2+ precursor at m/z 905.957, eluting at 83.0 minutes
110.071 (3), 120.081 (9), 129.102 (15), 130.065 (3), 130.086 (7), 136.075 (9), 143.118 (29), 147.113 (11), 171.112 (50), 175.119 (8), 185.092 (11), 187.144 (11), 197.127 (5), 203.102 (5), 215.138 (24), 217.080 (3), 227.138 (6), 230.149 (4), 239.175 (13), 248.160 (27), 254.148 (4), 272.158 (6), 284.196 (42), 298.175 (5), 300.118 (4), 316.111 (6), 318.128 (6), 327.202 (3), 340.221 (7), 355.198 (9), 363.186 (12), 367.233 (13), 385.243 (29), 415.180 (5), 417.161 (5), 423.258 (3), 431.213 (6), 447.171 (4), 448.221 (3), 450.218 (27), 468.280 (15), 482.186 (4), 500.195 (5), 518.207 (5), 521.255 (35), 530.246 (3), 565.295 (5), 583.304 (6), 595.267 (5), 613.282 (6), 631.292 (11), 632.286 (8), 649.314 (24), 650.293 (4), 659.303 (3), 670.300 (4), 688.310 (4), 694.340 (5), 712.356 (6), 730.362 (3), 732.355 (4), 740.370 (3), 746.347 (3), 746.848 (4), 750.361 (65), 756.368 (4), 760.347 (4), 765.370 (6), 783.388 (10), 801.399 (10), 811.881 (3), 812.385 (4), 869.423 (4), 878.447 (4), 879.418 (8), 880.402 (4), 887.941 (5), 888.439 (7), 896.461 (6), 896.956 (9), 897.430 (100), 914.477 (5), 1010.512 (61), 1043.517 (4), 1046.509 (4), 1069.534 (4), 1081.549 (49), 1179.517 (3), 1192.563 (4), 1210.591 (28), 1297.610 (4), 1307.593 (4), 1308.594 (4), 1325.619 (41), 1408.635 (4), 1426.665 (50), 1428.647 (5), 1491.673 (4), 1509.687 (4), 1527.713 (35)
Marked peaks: y1 +K = 147.11, y2 +T = 248.16, y3 +D = 363.19, y4 +S = 450.22, y5 +A = 521.26, y6 +Q = 649.31, y7 +T = 750.36, y8 +F = 897.43, y9 +L = 1010.51, y10 +A = 1081.55, y11 +E = 1210.59, y12 +D = 1325.62, y13 +T = 1426.67, y14 +T = 1527.71, b2 +GL = 171.11, b3 +L = 284.20, b4 +T = 385.24, b7 +TDE = 730.36, b8 +A = 801.40, b9 +L = 914.48, y1-H2O = 129.10, y1-NH3 = 130.09, y2-H2O = 230.15, y6-NH3 = 632.29, y7-H2O = 732.36, y8-H2O = 879.42, y8-NH3 = 880.40, y12-NH3 = 1308.59, y15-NH3++ = 812.39, b4-H2O = 367.23, b5-H2O = 468.28, b6-H2O = 583.30, b7-H2O = 712.36, b8-H2O = 783.39, b9-H2O = 896.46, a2 = 143.12, precursor-H2O++ = 896.96, internal-TT-H2O = 185.09, internal-LT-CO = 187.14, internal-LT-H2O = 197.13, internal-TT = 203.10, internal-LT = 215.14, internal-TD = 217.08, internal-TTD-H2O = 300.12, internal-DEA = 316.11, internal-TTD = 318.13, internal-TDEA = 417.16, internal-LTTD = 431.21, internal-TTDE = 447.17, internal-FTQA = 448.22, immonium F = 120.08
Interpretation: GLLTTDEALFTQASDTK
Confidence: 99%
PTMs: none
Calculated mass: 1809.8996 Da
Matched intensity: 80%
Cleavages seen: 15 of 16
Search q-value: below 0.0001
Protein's organism: Marchantia polymorpha

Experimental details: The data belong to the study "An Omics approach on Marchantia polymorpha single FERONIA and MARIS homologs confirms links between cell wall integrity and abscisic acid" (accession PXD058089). The sample was prepared from Marchantia polymorpha. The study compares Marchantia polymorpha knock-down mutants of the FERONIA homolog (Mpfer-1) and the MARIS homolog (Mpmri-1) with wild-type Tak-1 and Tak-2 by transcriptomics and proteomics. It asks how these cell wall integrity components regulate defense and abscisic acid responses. Sample details: run type: fraction series; material: thallus with rhizoids; pooled conditions: Tak-1, Tak-2, Mpfer-1, Mpmri-1; extract: strong cation exchange fractionation; fraction: SCX fraction 8. Protease for the digest: trypsin. The instrument was Q Exactive Plus, and the fragmentation method was HCD.